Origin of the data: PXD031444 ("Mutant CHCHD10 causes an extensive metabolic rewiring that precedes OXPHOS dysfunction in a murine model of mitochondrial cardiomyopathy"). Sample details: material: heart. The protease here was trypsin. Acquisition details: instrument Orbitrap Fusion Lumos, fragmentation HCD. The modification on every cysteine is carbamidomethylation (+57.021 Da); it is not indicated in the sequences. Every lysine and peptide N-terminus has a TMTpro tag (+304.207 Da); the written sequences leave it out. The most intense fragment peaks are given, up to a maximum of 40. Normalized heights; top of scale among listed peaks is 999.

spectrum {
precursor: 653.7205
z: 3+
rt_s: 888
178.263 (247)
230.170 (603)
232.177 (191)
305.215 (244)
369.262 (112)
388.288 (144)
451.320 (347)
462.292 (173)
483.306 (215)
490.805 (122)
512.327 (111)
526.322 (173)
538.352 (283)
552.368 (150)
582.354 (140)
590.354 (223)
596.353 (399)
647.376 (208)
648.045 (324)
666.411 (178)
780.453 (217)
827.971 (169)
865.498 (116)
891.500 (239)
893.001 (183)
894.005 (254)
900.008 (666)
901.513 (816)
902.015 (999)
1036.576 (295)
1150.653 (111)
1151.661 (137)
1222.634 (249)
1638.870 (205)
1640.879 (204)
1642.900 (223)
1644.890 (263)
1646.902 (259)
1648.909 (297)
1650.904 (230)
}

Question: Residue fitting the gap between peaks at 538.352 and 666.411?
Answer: The two peaks differ by 128.059; this matches glutamine (Q), residue mass 128.059.

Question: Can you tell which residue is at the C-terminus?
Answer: K (lysine).

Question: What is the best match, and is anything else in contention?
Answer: {"KGEGAQNQSK": "99%"}

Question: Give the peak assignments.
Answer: y1+ = 451.32, y2+ = 538.35, y3+ = 666.41, y4+ = 780.45, y7+ = 1036.58, y9+ = 1222.63, b1++ = 369.26, b3++ = 462.29, b4++ = 490.81, b5++ = 526.32, b6++ = 590.35, b7++ = 647.38, precursor-NH3+++ = 648.05, intact tag = 305.22

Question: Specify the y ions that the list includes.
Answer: y1, y2, y3, y4, y7 and y9.